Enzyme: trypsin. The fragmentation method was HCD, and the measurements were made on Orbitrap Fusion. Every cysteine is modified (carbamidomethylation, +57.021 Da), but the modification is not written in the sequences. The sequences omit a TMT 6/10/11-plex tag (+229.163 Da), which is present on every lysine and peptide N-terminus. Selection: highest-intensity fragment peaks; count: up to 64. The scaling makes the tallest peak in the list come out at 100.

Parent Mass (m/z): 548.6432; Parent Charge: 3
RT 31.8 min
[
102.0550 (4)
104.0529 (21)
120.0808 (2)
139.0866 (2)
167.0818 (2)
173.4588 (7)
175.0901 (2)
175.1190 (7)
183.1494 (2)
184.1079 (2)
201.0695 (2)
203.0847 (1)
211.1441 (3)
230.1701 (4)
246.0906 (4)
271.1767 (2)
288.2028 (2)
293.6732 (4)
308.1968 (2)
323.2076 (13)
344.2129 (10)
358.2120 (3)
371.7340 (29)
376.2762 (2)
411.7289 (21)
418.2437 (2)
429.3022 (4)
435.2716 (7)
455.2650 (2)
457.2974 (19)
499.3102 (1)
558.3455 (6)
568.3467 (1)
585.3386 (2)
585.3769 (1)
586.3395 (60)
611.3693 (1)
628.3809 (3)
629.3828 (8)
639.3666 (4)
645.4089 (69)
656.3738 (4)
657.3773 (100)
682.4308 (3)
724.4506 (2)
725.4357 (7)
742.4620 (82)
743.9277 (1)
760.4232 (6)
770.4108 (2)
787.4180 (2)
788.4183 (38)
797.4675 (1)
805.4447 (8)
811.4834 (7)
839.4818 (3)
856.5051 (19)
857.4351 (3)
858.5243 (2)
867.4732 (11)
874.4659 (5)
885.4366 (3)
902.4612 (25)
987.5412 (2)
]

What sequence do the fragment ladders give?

The precursor has m/z 548.6432 and charge 3+, which gives a neutral mass of 1642.908 Da.

y series, read from the C-terminus, starting from water plus a proton (19.018):
y1 175.1190: +156.1012 = R
y2 288.2028: +113.0838 = L/I
y3 435.2716: +147.0688 = F
y5 645.4089: +210.1373 = a mass that would fit L/I + P
y6 742.4620: +97.0531 = P
y7 856.5051: +114.0431 = N
y8 987.5412: +131.0361 = M
The last y ion falls 656.37 short of MH+, which corresponds to residues left unassigned

b-ion ladder, read starting at the N-terminus, from a single proton (1.007):
b1 344.2129: +343.2056 = N with the terminal +229.16
b2 457.2974: +113.0845 = L/I
b3 586.3395: +129.0421 = E
b4 657.3773: +71.0378 = A
b5 788.4183: +131.0410 = M
b6 902.4612: +114.0429 = N

What the steps support is NLEAMNP{210.1373}FLR; they leave the rest open. Any L could be I.

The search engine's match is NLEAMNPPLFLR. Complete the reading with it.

- PL: calculated 210.137, observed 210.1373
The whole peptide comes to 1642.907 Da, against 1642.908 measured.

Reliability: 99%
Peak annotations: [(102.0550, "immonium E"), (104.0529, "immonium M"), (120.0808, "immonium F"), (175.0901, "int(AM-CO)"), (175.1190, "y1"), (183.1494, "int(PL-CO)"), (203.0847, "int(AM)"), (211.1441, "int(PL)"), (230.1701, "whole tag"), (246.0906, "int(MN)"), (271.1767, "y2-NH3"), (288.2028, "y2"), (308.1968, "int(PPL)"), (323.2076, "y5++"), (344.2129, "b1"), (358.2120, "int(PLF)"), (371.7340, "y6++"), (418.2437, "y3-NH3"), (429.3022, "a2"), (435.2716, "y3"), (455.2650, "int(PPLF)"), (457.2974, "b2"), (558.3455, "a3"), (568.3467, "int(PPLFL)"), (586.3395, "b3"), (628.3809, "y5-NH3"), (629.3828, "a4"), (639.3666, "b4-H2O"), (645.4089, "y5"), (657.3773, "b4"), (725.4357, "y6-NH3"), (742.4620, "y6"), (760.4232, "a5"), (770.4108, "b5-H2O"), (788.4183, "b5"), (839.4818, "y7-NH3"), (856.5051, "y7"), (874.4659, "a6"), (885.4366, "b6-NH3"), (902.4612, "b6"), (987.5412, "y8")]